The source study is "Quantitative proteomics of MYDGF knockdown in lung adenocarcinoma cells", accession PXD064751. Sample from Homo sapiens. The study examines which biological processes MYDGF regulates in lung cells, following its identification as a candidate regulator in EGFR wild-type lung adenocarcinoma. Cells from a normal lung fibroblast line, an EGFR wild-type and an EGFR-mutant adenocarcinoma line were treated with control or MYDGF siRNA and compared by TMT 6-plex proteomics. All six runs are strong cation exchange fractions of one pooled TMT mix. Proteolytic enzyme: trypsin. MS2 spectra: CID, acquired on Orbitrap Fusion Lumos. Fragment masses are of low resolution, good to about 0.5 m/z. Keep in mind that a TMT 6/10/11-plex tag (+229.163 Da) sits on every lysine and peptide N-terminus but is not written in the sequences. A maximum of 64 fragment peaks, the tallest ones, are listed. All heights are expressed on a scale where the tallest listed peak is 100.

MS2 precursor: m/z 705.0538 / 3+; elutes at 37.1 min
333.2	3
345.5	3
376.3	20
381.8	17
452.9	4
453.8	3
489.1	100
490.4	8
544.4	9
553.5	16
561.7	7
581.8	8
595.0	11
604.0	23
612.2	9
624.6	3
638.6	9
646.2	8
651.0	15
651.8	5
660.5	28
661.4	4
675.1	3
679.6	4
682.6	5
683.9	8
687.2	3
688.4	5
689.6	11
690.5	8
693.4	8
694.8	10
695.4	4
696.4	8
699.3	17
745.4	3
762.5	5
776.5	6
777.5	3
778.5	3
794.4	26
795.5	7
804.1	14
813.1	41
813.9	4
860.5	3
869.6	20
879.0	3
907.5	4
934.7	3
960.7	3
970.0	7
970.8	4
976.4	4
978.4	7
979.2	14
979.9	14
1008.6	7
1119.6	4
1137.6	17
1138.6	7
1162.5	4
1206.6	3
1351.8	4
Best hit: FNRDVDETISW[Dioxidation]IK
Assignment confidence: 90%
Molecular formula: C89[13C]8H151N21[15N]2O29
Monoisotopic mass: 2112.1257 Da
Bond coverage: 7 of 12
Source protein: Spectrin alpha chain, non-erythrocytic 1 (SPTAN1, Q13813)
Precursor neutral mass: 2112.140 Da
Order not shown by the fragments: F1-D4, V5-D6, S10-W11
Peak assignments: y1 = 376.3; b4++ = 381.8; b6++ or y2 = 489.1; b7-H2O++ = 544.4; b7++ = 553.5; b8-H2O++ = 595.0; b8++ = 604.0; b9++ = 660.5; b10-H2O++ = 694.8; precursor-H2O+++ = 699.3; b4-NH3 = 745.4; b4 = 762.5; y4-H2O = 776.5; y4 = 794.4; y4 isotope = 795.5; b11-H2O++ = 804.1; b11++ = 813.1; b12++ = 869.6; y5 = 907.5; b6 = 976.4; y6 = 1008.6; y7 = 1137.6; y7 isotope = 1138.6; b8 = 1206.6; y9 = 1351.8